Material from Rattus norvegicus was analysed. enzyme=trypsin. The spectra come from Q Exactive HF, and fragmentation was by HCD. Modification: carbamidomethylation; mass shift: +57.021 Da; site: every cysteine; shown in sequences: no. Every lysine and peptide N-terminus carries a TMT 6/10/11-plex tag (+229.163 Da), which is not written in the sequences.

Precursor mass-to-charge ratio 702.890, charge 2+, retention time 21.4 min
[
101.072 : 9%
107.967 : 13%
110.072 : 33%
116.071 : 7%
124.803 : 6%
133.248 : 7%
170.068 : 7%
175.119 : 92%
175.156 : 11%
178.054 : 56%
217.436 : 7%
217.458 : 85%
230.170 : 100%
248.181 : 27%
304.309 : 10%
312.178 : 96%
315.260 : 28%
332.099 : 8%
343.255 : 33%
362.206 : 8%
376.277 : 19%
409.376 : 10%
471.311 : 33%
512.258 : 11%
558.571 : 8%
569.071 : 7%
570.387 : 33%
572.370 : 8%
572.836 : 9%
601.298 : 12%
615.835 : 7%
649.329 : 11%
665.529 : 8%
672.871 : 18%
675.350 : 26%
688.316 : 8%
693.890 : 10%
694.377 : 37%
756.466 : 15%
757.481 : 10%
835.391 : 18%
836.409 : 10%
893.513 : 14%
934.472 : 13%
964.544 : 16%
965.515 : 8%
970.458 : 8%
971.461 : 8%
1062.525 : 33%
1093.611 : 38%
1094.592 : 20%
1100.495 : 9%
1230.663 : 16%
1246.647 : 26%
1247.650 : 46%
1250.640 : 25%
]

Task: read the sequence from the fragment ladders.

The neutral mass is 1403.765 Da for the 2+ precursor at m/z 702.890.

For the y series, read from the C-terminus and start from water plus a proton (19.018):
y1 175.119: +156.101 = R
y2 312.178: +137.059 = H
y4 512.258: +200.080 = maybe A + E; order not shown
y5 649.329: +137.071 = H
y6 835.391: +186.062 = W
y7 934.472: +99.081 = V
y8 1062.525: +128.053 = Q
Difference between MH+ and the last y ion: 342.25 = L/I with the terminal +229.16

From a start of one proton (1.007), the b ions read from the N-terminal end:
b1 343.255: +342.248 = L/I with the terminal +229.16
b2 471.311: +128.056 = Q
b3 570.387: +99.076 = V
b4 756.466: +186.079 = W
b5 893.513: +137.047 = H
b6 964.544: +71.031 = A
b8 1230.663: +266.119 = maybe E + H; order not shown
Difference between MH+ less water and the last b ion: 156.10 = R

Between the cleavages of b 964.544 and y 312.178, by the precursor mass: 129.06 = E

The sequence assigned to this spectrum is IQVWHAEHR, and its computed mass is 1403.763 Da. Note that the steps do not separate L from I.

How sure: 99%
Peak labels:
101.072  immonium Q
110.072  immonium H
175.119  y1
230.170  whole tag
312.178  y2
315.260  a1
343.255  b1
471.311  b2
512.258  y4
570.387  b3
615.835  b8²⁺
649.329  y5
693.890  precursor-H2O²⁺
694.377  precursor-NH3²⁺
756.466  b4
835.391  y6
893.513  b5
934.472  y7
964.544  b6
1062.525  y8
1093.611  b7
1230.663  b8